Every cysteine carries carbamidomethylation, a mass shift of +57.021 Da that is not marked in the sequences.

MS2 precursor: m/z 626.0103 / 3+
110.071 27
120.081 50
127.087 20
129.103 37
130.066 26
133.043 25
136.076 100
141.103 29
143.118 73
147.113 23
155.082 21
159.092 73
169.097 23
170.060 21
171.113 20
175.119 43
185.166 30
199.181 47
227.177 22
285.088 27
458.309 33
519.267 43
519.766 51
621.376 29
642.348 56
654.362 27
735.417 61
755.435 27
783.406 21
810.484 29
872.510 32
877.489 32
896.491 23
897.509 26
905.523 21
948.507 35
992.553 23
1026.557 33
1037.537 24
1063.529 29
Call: KAEEALIESGLNYAIVR
Confidence in the match: very strong, 99%
Other possibilities: none
Chemical formula: C83H138N22O27; Explained intensity: 28%; Order not shown by the fragments: K1-L6, G10-L11, A14-V16
Peak identities:
y1: 175.119
y4: 458.309
y5: 621.376
y6: 735.417
y8: 905.523
y9: 992.553
b6: 642.348
b7: 755.435
immonium Y: 136.076

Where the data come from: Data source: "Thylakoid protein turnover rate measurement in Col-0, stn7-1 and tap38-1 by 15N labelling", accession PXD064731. Species: Arabidopsis thaliana. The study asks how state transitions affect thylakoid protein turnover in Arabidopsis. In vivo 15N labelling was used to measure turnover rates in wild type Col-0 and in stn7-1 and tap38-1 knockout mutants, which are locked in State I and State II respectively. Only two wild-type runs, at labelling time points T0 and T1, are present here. Cleavage enzyme: trypsin. The mass spectrometer used was Orbitrap Exploris 240, with HCD as the fragmentation method.